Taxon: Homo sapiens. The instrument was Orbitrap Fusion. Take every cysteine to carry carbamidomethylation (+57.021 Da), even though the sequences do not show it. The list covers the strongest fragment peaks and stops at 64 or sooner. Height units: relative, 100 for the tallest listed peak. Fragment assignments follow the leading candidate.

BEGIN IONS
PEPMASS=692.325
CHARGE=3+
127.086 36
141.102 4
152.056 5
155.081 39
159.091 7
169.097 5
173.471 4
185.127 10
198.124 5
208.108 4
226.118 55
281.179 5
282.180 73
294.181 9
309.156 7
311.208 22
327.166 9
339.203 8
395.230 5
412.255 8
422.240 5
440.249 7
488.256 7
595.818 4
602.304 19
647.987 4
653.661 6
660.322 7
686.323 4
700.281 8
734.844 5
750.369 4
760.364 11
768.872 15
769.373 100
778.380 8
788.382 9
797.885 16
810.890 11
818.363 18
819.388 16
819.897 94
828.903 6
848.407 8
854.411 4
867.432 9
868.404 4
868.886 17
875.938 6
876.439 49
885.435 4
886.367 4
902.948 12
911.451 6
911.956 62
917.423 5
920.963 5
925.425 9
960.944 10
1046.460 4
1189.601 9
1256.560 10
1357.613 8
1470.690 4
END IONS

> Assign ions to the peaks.
185.127 y1 +R[Label:13C(6)15N(4)], 282.180 y2 +P, 700.281 y6, 886.367 y7 +W, 818.363 y13++, 868.886 y14++ +T, 925.425 y15++ +L, 960.944 y16++ +A, 155.081 b2 +GP, 226.118 b3 +A, 339.203 b4 +L, 440.249 b5 +T, 1189.601 b11, 488.256 y4-H3PO4, 602.304 y6-H3PO4, 788.382 y7-H3PO4, 917.423 y8-H3PO4, 1046.460 y9-H3PO4, 769.373 y13-H3PO4++, 819.897 y14-H3PO4++, 876.439 y15-H3PO4++, 911.956 y16-H3PO4++, 208.108 b3-H2O, 422.240 b5-H2O, 848.407 b16-H3PO4++, 127.086 a2, 198.124 a3, 311.208 a4, 412.255 a5, 686.323 parent-H2O+++, 141.102 int. PA-CO, 169.097 int. PA, 395.230 int. IR[Label:13C(6)15N(4)]D, 750.369 int. PIR[Label:13C(6)15N(4)]DEE, 159.091 immonium W

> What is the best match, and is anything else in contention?
GPALTPIR[Label:13C(6)15N(4)]DEEWGGHS[Phospho]PR[Label:13C(6)15N(4)] [0.99]